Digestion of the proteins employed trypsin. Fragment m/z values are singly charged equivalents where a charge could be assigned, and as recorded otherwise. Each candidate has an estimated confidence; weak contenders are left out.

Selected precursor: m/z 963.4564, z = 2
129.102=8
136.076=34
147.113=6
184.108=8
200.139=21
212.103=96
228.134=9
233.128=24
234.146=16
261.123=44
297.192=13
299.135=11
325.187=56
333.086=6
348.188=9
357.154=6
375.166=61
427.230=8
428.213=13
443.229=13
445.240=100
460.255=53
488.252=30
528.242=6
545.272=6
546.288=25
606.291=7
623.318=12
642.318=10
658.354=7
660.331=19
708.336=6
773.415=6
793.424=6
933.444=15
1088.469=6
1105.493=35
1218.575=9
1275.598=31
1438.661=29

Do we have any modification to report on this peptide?
Yes; carbamidomethylation on C10.

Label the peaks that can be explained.
129.10 (y1-H2O+), 136.08 (Y immonium), 147.11 (y1+), 184.11 (internal PN-CO), 200.14 (internal NI-CO), 212.10 (internal PN), 228.13 (internal NI), 233.13 (a2+), 234.15 (y2+), 261.12 (b2+), 299.14 (internal PNS), 325.19 (internal PNI), 333.09 (internal GDC(cam)), 348.19 (y3+), 357.15 (b3-H2O+), 375.17 (b3+), 427.23 (y4-H2O+), 428.21 (y4-NH3+), 445.24 (y4+), 460.26 (a4+), 488.25 (b4+), 545.27 (internal PNIYG), 546.29 (y5+), 642.32 (y6-H2O+), 658.35 (internal PNIYGI), 660.33 (y6+), 708.34 (b6+), 773.42 (y7+), 933.44 (y8+), 1088.47 (y10-NH3+), 1105.49 (y10+), 1218.58 (y11+), 1275.60 (y12+), 1438.66 (y13+)

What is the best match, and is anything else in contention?
YPNIYGIGDC(cam)INTPNSK - high

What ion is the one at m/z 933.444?
m/z 933.444 represents y8+, namely the last 8 residues (CINTPNSK), charge 1+.

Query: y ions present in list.
y1, y2, y3, y4, y5, y6, y7, y8, y10, y11, y12 and y13.